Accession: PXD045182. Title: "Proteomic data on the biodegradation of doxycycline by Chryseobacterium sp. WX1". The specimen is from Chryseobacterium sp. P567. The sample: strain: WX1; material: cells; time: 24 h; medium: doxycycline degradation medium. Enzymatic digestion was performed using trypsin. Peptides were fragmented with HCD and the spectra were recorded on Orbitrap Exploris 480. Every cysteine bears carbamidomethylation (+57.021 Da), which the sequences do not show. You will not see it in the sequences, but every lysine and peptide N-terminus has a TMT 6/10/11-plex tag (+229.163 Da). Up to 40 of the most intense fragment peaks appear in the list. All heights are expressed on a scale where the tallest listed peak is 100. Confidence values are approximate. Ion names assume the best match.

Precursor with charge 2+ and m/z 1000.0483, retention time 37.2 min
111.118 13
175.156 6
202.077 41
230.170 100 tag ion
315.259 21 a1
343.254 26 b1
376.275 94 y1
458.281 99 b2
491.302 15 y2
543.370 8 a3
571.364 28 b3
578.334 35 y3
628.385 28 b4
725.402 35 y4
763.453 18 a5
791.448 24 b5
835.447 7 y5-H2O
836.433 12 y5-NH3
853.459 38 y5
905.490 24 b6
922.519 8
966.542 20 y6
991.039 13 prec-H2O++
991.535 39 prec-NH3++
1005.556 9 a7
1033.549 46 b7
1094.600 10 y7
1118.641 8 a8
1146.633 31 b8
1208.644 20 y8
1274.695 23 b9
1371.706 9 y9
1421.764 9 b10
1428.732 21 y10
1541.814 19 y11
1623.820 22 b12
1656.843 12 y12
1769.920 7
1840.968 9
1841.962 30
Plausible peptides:
#1 LDLGYNQIQFSDK 99%
PTMs: only the fixed ones | Formula: C85[13C]8H145N19[15N]2O27 | Theoretical neutral mass: 1998.0828 Da | Precursor error: -0.4 ppm | Matched intensity: 89% | Backbone bonds with an ion: 12 of 12 | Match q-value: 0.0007 | Measured neutral mass: 1998.082 Da | Order not shown by the fragments: none